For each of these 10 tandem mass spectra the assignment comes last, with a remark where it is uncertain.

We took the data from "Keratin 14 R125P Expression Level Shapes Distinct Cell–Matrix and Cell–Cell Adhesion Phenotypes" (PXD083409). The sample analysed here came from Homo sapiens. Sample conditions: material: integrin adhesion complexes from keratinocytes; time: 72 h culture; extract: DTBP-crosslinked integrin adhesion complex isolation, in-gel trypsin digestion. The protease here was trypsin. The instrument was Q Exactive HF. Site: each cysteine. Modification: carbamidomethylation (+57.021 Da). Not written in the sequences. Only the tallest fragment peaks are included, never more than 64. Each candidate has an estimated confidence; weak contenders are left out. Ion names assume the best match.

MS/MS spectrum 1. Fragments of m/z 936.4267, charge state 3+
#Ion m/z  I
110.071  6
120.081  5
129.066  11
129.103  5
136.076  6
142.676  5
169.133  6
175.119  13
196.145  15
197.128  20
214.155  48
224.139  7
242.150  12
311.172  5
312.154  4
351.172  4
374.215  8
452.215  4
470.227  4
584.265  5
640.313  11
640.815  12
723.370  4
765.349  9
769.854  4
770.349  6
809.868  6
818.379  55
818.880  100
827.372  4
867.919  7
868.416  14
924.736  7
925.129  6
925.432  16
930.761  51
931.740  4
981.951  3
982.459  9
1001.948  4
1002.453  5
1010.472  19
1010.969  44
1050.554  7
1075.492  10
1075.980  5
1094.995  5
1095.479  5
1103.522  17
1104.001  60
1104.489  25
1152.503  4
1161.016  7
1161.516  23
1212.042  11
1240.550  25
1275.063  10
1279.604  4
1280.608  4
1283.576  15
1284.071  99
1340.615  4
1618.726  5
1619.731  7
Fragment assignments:
m/z 120.081: imm. F
m/z 175.119: y1
m/z 214.155: a2
m/z 224.139: b2-H2O
m/z 242.150: b2
m/z 311.172: b3-H2O
m/z 312.154: b3-NH3
m/z 374.215: y3
m/z 470.227: b5-NH3
m/z 584.265: b6-H2O
m/z 640.313: y10^2+
m/z 640.815: y10^2+ iso1
m/z 769.854: y13^2+
m/z 770.349: y13^2+ iso1
m/z 809.868: y14-NH3^2+
m/z 818.379: y14^2+
m/z 818.880: y14^2+ iso1
m/z 867.919: y15^2+
m/z 868.416: y15^2+ iso1
m/z 930.761: prec-NH3^3+
m/z 981.951: y17^2+
m/z 1001.948: y18-NH3^2+
m/z 1002.453: y18-NH3^2+ iso1
m/z 1010.472: y18^2+
m/z 1010.969: y18^2+ iso1
m/z 1094.995: y20-NH3^2+
m/z 1152.503: y21-NH3^2+
m/z 1161.016: y21^2+
m/z 1275.063: y24-NH3^2+
m/z 1283.576: y24^2+
m/z 1618.726: y14-NH3
m/z 1619.731: y14-NH3 iso1
Interpretation: QISGTDGEGNNVPSGDFSREWAEAQR - highly likely
Modifications: none | Molecular formula: C116H175N37O45 | Precursor error: +1.4 ppm | Backbone bonds with an ion: 10 of 25

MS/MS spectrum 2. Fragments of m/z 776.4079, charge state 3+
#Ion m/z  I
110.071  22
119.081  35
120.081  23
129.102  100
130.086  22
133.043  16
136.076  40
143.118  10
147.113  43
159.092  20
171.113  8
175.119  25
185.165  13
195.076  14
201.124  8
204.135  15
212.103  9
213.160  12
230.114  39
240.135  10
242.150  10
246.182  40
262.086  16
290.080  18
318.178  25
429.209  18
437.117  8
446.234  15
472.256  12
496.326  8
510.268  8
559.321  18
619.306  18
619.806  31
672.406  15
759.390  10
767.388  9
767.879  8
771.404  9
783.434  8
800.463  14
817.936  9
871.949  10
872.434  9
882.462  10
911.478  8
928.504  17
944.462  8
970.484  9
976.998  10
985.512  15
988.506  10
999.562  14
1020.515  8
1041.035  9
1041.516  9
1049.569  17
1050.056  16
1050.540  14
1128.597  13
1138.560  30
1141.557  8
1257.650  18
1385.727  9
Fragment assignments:
m/z 129.102: y1-H2O
m/z 130.086: y1-NH3
m/z 147.113: y1
m/z 159.092: imm. W
m/z 204.135: y2
m/z 212.103: b2-H2O
m/z 230.114: b2
m/z 318.178: y3
m/z 429.209: y4-NH3
m/z 446.234: y4
m/z 472.256: b4
m/z 559.321: y5
m/z 672.406: y6
m/z 783.434: y7-NH3
m/z 800.463: y7
m/z 871.949: y15^2+
m/z 976.998: y17-NH3^2+
m/z 985.512: y17^2+
m/z 999.562: y9
m/z 1041.035: y18-NH3^2+
m/z 1049.569: y18^2+
m/z 1128.597: y10
m/z 1257.650: y11
m/z 1385.727: y12
Interpretation: TQKNLGNWKEEAQQLLQNGK - almost certain
Modifications: none | Molecular formula: C100H163N31O33 | Precursor error: -0.5 ppm | Backbone bonds with an ion: 15 of 19

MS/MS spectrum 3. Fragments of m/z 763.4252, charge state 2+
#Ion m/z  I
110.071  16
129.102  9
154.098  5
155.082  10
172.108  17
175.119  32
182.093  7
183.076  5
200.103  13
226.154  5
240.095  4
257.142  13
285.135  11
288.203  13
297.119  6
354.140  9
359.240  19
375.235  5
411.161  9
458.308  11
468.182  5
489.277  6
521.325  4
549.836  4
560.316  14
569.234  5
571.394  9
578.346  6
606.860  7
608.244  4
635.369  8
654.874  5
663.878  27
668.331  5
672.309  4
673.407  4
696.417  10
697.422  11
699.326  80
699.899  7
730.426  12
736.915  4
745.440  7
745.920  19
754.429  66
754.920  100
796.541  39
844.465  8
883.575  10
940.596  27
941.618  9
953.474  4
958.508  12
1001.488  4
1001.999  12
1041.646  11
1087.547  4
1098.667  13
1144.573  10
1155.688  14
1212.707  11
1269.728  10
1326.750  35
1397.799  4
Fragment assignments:
m/z 172.108: a2
m/z 175.119: y1
m/z 182.093: b2-H2O
m/z 183.076: b2-NH3
m/z 200.103: b2
m/z 226.154: int PK
m/z 240.095: b3-NH3
m/z 288.203: y2
m/z 297.119: b4-NH3
m/z 354.140: b5-NH3
m/z 359.240: y3
m/z 411.161: b6-NH3
m/z 458.308: y4
m/z 468.182: b7-NH3
m/z 521.325: y10^2+
m/z 549.836: y11^2+
m/z 569.234: b8-NH3
m/z 571.394: y5
m/z 578.346: y12^2+
m/z 606.860: y13^2+
m/z 635.369: y14^2+
m/z 654.874: y15-H2O^2+
m/z 663.878: y15^2+
m/z 754.429: prec-H2O^2+
m/z 754.920: prec-NH3^2+
m/z 796.541: y7
m/z 883.575: y8
m/z 940.596: y9
m/z 1041.646: y10
m/z 1098.667: y11
m/z 1155.688: y12
m/z 1212.707: y13
m/z 1269.728: y14
m/z 1326.750: y15
m/z 1397.799: y16
Interpretation: QAGGGGGTGSPKLVALR - almost certain
Modifications: none | Molecular formula: C64H112N22O21 | Precursor error: -0.9 ppm | Backbone bonds with an ion: 15 of 16

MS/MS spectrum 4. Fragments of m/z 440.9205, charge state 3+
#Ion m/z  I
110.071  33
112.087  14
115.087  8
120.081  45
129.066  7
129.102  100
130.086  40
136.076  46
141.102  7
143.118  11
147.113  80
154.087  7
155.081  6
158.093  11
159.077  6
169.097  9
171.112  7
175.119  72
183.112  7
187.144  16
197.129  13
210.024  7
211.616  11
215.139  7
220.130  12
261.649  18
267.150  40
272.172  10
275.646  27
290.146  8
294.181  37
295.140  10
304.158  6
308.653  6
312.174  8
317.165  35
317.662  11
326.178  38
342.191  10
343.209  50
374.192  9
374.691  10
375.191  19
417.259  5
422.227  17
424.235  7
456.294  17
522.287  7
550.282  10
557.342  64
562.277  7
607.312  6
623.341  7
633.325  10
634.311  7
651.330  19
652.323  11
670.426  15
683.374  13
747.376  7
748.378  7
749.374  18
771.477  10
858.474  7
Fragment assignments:
m/z 110.071: imm. H
m/z 112.087: imm. R-NH3
m/z 158.093: y1-NH3
m/z 175.119: y1
m/z 211.616: b3^2+
m/z 275.646: b4^2+
m/z 317.165: b5-H2O^2+
m/z 343.209: y3
m/z 422.227: b3
m/z 424.235: b7-H2O^2+
m/z 456.294: y4
m/z 522.287: a4
m/z 550.282: b4
m/z 557.342: y5
m/z 623.341: a5
m/z 633.325: b5-H2O
m/z 634.311: b5-NH3
m/z 651.330: b5
m/z 670.426: y6
m/z 771.477: y7
Interpretation: RHQQTITIPAR - almost certain
Modifications: none | Molecular formula: C56H97N21O16 | Precursor error: -1.9 ppm | Backbone bonds with an ion: 7 of 10

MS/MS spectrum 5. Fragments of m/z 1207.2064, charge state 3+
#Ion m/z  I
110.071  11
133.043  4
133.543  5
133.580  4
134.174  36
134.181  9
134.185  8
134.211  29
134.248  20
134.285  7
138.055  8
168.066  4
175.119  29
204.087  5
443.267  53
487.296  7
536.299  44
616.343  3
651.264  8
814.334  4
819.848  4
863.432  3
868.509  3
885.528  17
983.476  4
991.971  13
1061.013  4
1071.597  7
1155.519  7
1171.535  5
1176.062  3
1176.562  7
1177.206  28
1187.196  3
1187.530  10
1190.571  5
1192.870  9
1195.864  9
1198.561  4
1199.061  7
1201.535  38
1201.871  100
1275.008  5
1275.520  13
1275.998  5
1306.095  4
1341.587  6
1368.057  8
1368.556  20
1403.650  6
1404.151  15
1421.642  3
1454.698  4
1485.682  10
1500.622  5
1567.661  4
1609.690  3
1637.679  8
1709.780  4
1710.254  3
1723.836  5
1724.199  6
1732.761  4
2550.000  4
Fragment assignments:
m/z 110.071: imm. H
m/z 133.043: imm. C(cam)
m/z 175.119: y1
m/z 443.267: y7^2+
m/z 487.296: y4
m/z 536.299: y9^2+
m/z 616.343: y5
m/z 651.264: b5
m/z 814.334: b6
m/z 863.432: y14^2+
m/z 868.509: y7-NH3
m/z 885.528: y7
m/z 991.971: y16^2+
m/z 1071.597: y9
m/z 1201.535: prec-NH3^3+
m/z 1201.871: prec-NH3^3+ iso1
m/z 1275.008: b20^2+
m/z 1275.520: b20^2+ iso1
m/z 1368.057: b22^2+
m/z 1368.556: b22^2+ iso1
m/z 1403.650: y23^2+
m/z 1404.151: y23^2+ iso1
m/z 1500.622: b12
m/z 1609.690: a13
m/z 1637.679: b13
Interpretation: GYCNRYPVCVACHPCFQTYDADLREQALR - highly likely
Modifications: only the fixed ones | Molecular formula: C154H231N47O47S4 | Precursor error: -1.1 ppm | Backbone bonds with an ion: 10 of 28

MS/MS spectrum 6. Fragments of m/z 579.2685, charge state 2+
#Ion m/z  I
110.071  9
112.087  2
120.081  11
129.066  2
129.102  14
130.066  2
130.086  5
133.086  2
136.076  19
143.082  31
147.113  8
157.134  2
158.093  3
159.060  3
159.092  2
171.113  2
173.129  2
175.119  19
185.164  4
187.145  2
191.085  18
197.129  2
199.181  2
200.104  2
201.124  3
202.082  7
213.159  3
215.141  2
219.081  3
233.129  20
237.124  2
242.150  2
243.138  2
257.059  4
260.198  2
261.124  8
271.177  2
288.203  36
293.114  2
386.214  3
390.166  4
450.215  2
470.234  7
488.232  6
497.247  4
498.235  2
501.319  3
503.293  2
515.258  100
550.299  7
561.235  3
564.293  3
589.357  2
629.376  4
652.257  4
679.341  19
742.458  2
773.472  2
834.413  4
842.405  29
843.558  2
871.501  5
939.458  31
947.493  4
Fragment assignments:
m/z 112.087: imm. R-NH3
m/z 120.081: imm. F
m/z 136.076: imm. Y
m/z 158.093: y1-NH3
m/z 175.119: y1
m/z 191.085: a2
m/z 219.081: b2
m/z 271.177: y2-NH3
m/z 288.203: y2
m/z 390.166: int PYE
m/z 470.234: y7^2+
m/z 550.299: y4
m/z 652.257: int PYEFD
m/z 679.341: y5
m/z 842.405: y6
m/z 939.458: y7
Interpretation: SMPYEFDIR - almost certain
Modifications: none | Molecular formula: C52H76N12O16S | Precursor error: +0.1 ppm | Backbone bonds with an ion: 6 of 8

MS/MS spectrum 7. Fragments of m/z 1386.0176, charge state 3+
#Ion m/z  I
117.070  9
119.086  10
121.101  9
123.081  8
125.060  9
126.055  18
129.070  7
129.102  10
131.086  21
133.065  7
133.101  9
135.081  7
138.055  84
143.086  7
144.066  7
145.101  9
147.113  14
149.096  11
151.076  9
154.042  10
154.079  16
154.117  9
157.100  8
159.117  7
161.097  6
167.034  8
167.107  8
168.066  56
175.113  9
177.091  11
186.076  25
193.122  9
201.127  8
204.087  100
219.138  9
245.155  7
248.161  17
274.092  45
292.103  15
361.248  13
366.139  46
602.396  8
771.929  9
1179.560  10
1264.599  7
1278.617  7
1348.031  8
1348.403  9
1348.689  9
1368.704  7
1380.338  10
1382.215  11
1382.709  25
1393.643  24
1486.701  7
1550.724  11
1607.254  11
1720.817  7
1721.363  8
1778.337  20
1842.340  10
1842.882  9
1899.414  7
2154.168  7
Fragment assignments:
m/z 129.102: y1-H2O
m/z 147.113: y1
m/z 248.161: y2
m/z 361.248: y3
m/z 602.396: y5
m/z 771.929: y13^2+
m/z 1179.560: b11
m/z 1278.617: b12
m/z 1380.338: prec-NH3^3+
m/z 1382.215: y24^2+
m/z 1382.709: y24^2+ iso1
m/z 1393.643: b13
Interpretation: DASRDYIGMAVVDGQLTCVYNLGDREAELQVDQILTK - about even

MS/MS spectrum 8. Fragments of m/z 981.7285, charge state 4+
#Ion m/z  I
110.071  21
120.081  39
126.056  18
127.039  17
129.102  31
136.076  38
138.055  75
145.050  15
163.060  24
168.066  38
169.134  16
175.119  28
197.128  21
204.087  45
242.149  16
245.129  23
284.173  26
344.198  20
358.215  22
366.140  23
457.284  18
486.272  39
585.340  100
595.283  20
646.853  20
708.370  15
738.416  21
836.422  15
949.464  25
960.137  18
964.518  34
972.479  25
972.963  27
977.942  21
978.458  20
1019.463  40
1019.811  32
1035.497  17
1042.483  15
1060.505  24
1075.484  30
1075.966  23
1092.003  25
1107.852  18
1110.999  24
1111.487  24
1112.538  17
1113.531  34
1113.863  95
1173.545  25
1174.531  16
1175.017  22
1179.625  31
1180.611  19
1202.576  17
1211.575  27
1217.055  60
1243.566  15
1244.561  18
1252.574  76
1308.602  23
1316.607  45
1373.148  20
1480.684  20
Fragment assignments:
m/z 110.071: imm. H
m/z 120.081: imm. F
m/z 129.102: y1-H2O
m/z 136.076: imm. Y
m/z 169.134: a2
m/z 197.128: b2
m/z 242.149: int LQ
m/z 245.129: int PF
m/z 284.173: y2
m/z 344.198: b3
m/z 358.215: int PFL
m/z 457.284: b4
m/z 486.272: int PFLQ
m/z 585.340: b5
m/z 595.283: int PPGQSQ
m/z 964.518: b9
m/z 977.942: y16^2+
m/z 1035.497: y8
m/z 1042.483: y17^2+
m/z 1092.003: y18^2+
m/z 1113.863: y29^3+
m/z 1173.545: y19^2+
m/z 1179.625: b11
m/z 1217.055: y20^2+
m/z 1243.566: y21-H2O^2+
m/z 1252.574: y21^2+
m/z 1316.607: y22^2+
m/z 1373.148: y23^2+
m/z 1480.684: y25^2+
Interpretation: VPFLQPPGQSQLQASYVEFRPSQGCSPGYYRDHK - highly likely
Modifications: only the fixed ones | Molecular formula: C176H259N49O52S | Precursor error: -0.0 ppm | Backbone bonds with an ion: 15 of 33

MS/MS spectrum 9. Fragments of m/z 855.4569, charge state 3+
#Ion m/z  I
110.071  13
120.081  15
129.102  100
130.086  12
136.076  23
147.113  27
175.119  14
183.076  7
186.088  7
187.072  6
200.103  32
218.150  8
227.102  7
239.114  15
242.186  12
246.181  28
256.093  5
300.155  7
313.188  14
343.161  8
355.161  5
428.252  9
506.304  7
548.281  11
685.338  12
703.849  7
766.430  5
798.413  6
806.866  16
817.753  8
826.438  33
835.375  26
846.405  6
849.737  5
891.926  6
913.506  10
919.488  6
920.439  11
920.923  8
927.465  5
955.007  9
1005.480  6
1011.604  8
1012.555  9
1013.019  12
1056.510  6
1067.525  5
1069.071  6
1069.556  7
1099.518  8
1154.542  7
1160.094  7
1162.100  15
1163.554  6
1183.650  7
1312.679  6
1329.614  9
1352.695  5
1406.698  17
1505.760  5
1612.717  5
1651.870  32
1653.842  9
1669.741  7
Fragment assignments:
m/z 129.102: y1-H2O
m/z 130.086: y1-NH3
m/z 147.113: y1
m/z 242.186: b2
m/z 246.181: y2
m/z 300.155: int GEI
m/z 343.161: int QVD
m/z 428.252: b4
m/z 506.304: y9^2+
m/z 826.438: y15^2+
m/z 913.506: b9
m/z 919.488: y17^2+
m/z 955.007: y18^2+
m/z 1011.604: y9
m/z 1069.071: y20^2+
m/z 1160.094: b22^2+
m/z 1162.100: y22^2+
m/z 1183.650: y11
m/z 1312.679: y12
m/z 1651.870: y15
Interpretation: LKGEIDASVPELEGDLRGPQVDVK - highly likely
Modifications: none | Molecular formula: C111H186N30O39 | Precursor error: -0.2 ppm | Backbone bonds with an ion: 10 of 23

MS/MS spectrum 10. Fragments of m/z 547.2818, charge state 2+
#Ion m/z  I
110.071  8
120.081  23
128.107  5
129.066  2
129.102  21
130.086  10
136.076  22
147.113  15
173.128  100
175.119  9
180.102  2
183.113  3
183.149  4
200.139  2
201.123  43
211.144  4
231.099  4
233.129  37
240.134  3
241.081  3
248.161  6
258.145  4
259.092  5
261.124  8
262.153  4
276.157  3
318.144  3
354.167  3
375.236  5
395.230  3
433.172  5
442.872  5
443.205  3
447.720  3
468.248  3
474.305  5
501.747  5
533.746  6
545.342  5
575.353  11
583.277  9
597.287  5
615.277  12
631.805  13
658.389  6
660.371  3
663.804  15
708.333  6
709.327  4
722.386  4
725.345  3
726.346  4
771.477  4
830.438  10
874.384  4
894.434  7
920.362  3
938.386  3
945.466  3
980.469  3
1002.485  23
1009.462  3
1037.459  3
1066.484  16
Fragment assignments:
m/z 175.119: y1
m/z 231.099: a2
m/z 241.081: b2-H2O
m/z 259.092: b2
m/z 262.153: y2
m/z 354.167: b3-H2O
m/z 375.236: y3
m/z 474.305: y4
m/z 575.353: y5
m/z 658.389: y6-CH4SO
m/z 722.386: y6
m/z 771.477: y7-CH4SO
Interpretation: EELM[Oxidation]TVLSR - highly likely
Modifications: oxidation on M4 | Molecular formula: C45H80N12O17S | Precursor error: +0.5 ppm | Backbone bonds with an ion: 7 of 8